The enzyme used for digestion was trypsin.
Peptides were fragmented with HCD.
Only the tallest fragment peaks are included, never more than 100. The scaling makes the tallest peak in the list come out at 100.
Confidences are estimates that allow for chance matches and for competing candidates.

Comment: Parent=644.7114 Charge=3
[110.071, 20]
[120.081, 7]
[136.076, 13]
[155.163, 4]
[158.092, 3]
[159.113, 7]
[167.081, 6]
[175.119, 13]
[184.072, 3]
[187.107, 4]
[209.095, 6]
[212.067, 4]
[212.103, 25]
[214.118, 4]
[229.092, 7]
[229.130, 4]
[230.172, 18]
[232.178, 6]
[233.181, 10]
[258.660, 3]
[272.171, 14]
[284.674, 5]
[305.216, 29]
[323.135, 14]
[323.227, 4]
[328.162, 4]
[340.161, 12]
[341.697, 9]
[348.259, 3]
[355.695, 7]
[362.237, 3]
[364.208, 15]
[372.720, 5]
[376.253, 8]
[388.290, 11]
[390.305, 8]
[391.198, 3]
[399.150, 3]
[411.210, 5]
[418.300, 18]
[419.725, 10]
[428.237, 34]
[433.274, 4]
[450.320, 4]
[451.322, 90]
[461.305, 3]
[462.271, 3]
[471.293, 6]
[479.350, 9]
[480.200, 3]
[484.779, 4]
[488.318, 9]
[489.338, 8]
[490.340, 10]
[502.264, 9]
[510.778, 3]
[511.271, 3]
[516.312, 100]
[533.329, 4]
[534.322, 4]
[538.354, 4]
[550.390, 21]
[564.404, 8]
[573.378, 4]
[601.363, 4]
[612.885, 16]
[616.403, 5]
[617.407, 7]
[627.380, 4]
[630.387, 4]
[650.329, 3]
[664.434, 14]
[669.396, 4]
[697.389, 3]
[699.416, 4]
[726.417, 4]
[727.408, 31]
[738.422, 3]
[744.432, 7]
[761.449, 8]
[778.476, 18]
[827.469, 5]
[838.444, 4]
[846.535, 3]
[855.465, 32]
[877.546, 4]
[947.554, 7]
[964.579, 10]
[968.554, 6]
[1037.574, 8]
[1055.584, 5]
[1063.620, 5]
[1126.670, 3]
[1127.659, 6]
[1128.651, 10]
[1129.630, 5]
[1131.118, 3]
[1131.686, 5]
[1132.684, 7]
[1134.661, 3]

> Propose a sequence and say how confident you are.
[TMTpro]-PNPNQISVNNVK[TMTpro] - 99%

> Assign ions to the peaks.
305.216: whole tag, 328.162: int(VNN), 340.161: int(PNQ), 451.322: y1, 488.318: a2, 516.312: b2, 550.390: y2, 664.434: y3, 699.416: a4, 727.408: b4, 761.449: y4-NH3, 778.476: y4, 827.469: a5, 838.444: b5-NH3, 855.465: b5, 877.546: y5, 947.554: y6-NH3, 964.579: y6, 968.554: b6, 1037.574: b7-H2O, 1055.584: b7

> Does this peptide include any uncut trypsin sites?
Zero.